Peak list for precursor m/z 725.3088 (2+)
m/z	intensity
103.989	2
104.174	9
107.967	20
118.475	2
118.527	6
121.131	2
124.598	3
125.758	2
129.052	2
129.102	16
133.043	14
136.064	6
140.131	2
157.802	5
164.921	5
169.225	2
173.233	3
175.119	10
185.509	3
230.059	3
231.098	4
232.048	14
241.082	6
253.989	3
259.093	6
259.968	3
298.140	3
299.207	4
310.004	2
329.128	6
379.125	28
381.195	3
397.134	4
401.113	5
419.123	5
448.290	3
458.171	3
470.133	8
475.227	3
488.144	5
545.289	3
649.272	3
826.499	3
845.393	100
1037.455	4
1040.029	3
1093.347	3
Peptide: EEC(+57.02)SVPVC(+57.02)QEGR, 90%
PTMs: carbamidomethylation on C3 and carbamidomethylation on C8 | Theoretical neutral mass: 1448.6024 Da | Bond coverage: 5 of 11 | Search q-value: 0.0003 | Organism: Mus musculus
Assigned peaks: y7 (845.393), imm(C(cam)) (133.043), y1 (175.119), b2 (259.093), b2-18 (241.082), b3-18 (401.113), b3 (419.123), b4-18 (488.144), a2 (231.098), y5 (649.272)

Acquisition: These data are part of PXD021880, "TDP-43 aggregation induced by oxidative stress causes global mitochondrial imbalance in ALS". Biological source: Mus musculus. The digestion used trypsin. The experiment used Q Exactive HF as its mass spectrometer. Processing: isotope clusters collapsed and converted to charge 1; other peaks left as measured.